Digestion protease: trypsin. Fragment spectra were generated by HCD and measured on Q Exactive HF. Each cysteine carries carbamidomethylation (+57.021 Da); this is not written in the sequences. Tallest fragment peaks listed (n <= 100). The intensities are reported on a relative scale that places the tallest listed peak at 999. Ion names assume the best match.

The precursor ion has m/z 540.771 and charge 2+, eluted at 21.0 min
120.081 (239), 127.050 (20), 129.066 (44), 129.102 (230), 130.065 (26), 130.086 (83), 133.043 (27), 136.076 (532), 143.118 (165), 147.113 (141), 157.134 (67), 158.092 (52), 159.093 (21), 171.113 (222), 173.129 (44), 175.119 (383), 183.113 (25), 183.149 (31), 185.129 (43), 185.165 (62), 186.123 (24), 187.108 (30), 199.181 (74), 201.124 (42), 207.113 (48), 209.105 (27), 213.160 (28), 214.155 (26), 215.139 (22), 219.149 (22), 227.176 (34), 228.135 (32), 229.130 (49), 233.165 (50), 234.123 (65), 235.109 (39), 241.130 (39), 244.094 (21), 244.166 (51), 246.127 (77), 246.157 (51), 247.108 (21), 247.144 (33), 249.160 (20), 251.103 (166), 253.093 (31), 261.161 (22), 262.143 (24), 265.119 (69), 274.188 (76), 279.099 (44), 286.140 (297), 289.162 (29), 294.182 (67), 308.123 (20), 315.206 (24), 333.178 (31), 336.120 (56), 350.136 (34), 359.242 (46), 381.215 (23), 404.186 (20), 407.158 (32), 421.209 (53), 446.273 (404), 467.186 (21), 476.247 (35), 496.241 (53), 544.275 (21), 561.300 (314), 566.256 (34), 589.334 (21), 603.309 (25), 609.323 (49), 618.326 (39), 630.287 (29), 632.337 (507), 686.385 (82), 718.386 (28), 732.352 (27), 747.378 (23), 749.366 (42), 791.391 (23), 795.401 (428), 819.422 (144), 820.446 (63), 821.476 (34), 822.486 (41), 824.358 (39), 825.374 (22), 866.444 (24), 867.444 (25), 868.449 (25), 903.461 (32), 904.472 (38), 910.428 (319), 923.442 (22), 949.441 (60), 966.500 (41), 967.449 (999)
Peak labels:
175.12: y1 +R
246.16: y2 +A
359.24: y3 +I
446.27: y4 +S
561.30: y5 +D
632.34: y6 +A
795.40: y7 +Y
910.43: y8 +D
967.45: y9 +G
171.11: b2 +IG
286.14: b3 +D
158.09: y1-NH3
229.13: y2-NH3
544.28: y5-NH3
949.44: y9-H2O
143.12: a2
157.13: internal IA-CO
173.13: internal SI-CO
183.11: internal SI-H2O
185.13: internal IA
201.12: internal SI
207.11: internal YA-CO
235.11: internal YA
251.10: internal DY-CO
279.10: internal DY
336.12: internal GDY
350.14: internal DYA
407.16: internal GDYA
136.08: imm Y
Top hit: IGDYADSIAR
Probability correct: 99%
Next best: none
Calculated monoisotopic mass: 1079.5247 Da
Matched intensity: 63%
Cleavages seen: 9 of 9
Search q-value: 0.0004
Residues the ladder does not order: none